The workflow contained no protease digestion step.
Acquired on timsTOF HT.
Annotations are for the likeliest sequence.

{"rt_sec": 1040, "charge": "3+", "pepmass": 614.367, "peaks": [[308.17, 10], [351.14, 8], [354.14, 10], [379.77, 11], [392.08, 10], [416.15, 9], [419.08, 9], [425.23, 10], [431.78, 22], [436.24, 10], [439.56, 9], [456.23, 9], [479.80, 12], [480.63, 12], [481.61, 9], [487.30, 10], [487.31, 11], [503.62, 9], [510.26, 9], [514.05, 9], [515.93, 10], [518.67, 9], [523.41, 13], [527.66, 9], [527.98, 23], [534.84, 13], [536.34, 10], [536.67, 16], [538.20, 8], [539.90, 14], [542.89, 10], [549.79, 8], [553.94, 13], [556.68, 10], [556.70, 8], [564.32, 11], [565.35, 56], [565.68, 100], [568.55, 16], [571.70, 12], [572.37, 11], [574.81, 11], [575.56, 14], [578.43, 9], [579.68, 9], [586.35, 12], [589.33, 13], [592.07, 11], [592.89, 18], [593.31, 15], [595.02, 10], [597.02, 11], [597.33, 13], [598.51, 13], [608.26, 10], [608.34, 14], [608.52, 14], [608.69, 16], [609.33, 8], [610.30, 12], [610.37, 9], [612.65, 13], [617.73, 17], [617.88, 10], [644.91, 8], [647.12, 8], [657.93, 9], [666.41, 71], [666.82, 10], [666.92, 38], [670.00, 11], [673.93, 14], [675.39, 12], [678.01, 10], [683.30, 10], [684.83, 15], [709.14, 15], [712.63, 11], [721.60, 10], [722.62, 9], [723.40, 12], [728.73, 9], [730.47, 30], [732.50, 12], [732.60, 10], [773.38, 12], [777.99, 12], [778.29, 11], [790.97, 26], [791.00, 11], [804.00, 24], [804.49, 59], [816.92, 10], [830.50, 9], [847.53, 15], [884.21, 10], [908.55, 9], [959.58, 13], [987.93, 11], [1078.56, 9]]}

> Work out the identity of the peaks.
{"y4": 487.31, "y7": 908.55, "y10++": 617.88, "y11++": 666.41, "y12++": 730.47, "y13++": 804.00, "b4": 510.26, "b13++": 790.97, "b14++": 847.53, "p-NH3+++": 608.69}

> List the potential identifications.
SFFKPTPKRHKILLE, high

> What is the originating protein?
Kynureninase (Kynu, Q9CXF0), residues 147 to 161.

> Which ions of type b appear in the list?
b4, b13 and b14.